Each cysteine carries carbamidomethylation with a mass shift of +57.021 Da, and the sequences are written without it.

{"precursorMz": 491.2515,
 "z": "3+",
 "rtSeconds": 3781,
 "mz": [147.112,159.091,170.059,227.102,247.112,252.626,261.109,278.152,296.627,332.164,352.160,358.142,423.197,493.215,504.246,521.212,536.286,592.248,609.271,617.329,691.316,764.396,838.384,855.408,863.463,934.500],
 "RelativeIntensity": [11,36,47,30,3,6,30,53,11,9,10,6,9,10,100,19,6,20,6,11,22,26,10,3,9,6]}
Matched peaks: y1+ = 147.11 | immonium W = 159.09 | int(PE) = 227.10 | y4++ = 252.63 | y2+ = 278.15 | int(DVH) = 352.16 | int(PEM) = 358.14 | int(DVHA) = 423.20 | y4+ = 504.25 | y9++ = 536.29 | b5+ = 609.27 | y5+ = 617.33 | y6+ = 764.40 | b7+ = 855.41 | y7+ = 863.46 | y8+ = 934.50
Peptide: WDVHAVFLPEMK, 0.99
Theoretical neutral mass: 1470.7330 Da
Precursor error: -0.2 ppm
Explained intensity: 64%
Bond coverage: 8 of 11

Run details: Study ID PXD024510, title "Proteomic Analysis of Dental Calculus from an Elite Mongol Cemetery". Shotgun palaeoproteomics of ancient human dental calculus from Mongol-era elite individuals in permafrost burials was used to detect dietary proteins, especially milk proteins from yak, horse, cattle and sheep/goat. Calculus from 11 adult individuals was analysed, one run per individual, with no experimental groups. Sample details: organism: Homo sapiens; material: dental calculus (archaeological); extract: SP3 protein extraction, trypsin digest. Digestion of the proteins employed trypsin.